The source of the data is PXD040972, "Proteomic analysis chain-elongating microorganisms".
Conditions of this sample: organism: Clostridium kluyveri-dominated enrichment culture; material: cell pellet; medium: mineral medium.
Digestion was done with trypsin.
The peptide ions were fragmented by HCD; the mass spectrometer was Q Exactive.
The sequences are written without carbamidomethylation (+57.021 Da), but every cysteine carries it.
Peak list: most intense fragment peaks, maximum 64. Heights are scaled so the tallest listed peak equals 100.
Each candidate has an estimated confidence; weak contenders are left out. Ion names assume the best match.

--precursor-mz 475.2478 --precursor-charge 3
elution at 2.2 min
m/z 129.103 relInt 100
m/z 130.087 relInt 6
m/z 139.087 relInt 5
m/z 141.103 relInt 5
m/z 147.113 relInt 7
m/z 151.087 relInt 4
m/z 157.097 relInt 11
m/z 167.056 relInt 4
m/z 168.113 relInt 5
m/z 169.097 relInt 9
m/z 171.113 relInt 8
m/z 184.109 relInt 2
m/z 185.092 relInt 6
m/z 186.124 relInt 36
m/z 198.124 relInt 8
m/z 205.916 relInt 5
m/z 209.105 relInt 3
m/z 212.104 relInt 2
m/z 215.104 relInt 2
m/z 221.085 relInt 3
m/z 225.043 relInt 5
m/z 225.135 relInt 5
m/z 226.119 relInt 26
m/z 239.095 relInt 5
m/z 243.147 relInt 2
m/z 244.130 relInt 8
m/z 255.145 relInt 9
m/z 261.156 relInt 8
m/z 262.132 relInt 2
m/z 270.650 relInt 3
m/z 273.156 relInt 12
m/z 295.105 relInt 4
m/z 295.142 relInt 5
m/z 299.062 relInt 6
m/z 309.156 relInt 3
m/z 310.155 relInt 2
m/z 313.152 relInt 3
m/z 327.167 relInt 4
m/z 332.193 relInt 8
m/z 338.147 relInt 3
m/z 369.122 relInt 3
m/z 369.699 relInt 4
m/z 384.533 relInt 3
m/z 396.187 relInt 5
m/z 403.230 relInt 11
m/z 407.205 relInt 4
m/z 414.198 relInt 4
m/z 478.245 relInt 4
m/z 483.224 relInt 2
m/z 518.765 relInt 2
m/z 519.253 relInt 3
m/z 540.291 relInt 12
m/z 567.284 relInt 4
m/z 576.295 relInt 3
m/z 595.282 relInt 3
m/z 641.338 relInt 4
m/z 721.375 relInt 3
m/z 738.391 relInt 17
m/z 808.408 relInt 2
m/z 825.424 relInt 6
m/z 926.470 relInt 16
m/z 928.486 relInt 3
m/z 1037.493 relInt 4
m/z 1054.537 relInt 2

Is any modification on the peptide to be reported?
Negative.

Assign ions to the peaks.
  147.113 y(1)
  261.156 y(2)
  332.193 y(3)
  403.230 y(4)
  540.291 y(5)
  270.650 y(5)++
  641.338 y(6)
  738.391 y(7)
  369.699 y(7)++
  825.424 y(8)
  926.470 y(9)
  1054.537 y(10)
  576.295 y(11)++
  384.533 y(11)+++
  186.124 b(2)
  273.156 b(3)
  129.103 y(1)-H2O
  130.087 y(1)-NH3
  243.147 y(2)-H2O
  244.130 y(2)-NH3
  262.132 y(5)-NH3++
  518.765 y(10)-H2O++
  519.253 y(10)-NH3++
  567.284 y(11)-H2O++
  168.113 b(2)-H2O
  169.097 b(2)-NH3
  255.145 b(3)-H2O
  157.097 internal SP-CO
  185.092 internal SP
  198.124 internal PQ-CO
  209.105 internal HA
  226.119 internal PQ
  295.142 internal SPQ-H2O
  309.156 internal PQT-H2O
  313.152 internal SPQ
  327.167 internal PQT
  407.205 internal PTHA
  414.198 internal SPQT
  478.245 internal PTHAA

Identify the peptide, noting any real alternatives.
GKSPQTSPTHAANK
Match confidence: 99%
Alternative assignments: nothing close